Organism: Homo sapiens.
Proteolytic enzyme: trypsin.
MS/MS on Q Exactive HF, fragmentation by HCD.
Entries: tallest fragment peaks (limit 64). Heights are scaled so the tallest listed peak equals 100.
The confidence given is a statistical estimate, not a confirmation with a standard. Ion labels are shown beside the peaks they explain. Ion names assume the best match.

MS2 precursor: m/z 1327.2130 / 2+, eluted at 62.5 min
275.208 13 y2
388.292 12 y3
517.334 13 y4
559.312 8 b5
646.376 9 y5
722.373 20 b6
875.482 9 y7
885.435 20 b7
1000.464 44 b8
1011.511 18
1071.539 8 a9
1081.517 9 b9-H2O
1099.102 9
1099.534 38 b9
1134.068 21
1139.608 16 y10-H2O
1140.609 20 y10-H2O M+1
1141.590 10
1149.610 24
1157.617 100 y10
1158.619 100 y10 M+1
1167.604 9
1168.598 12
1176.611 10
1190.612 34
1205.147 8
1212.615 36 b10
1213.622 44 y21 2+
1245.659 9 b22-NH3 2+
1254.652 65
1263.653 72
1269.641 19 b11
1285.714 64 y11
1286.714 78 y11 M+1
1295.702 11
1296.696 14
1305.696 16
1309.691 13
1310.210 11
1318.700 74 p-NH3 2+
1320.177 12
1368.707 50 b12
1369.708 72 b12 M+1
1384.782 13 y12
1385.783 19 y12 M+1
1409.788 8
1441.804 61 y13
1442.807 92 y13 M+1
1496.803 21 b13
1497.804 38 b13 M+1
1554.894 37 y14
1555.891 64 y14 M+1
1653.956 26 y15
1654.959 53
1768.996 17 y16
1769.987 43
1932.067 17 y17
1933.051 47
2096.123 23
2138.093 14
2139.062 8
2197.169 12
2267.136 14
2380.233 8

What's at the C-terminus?
Lysine, written K.

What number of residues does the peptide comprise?
23 residues.

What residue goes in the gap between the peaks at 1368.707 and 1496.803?
That is a gap of 128.096, so it matches lysine (K) (residue mass 128.095).

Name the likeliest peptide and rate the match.
VKETTYYDVLGVKPNATQEELKK
P(correct): 99%
Runners-up: none in contention

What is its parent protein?
DnaJ homolog subfamily A member 1 (DNAJA1, P31689), residues 2 to 24.

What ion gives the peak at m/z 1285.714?
Ion y11 is the peak at m/z 1285.714: the last 11 residues (KPNATQEELKK), charge 1+.

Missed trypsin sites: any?
Yes: after K2 and K22 (2 in all).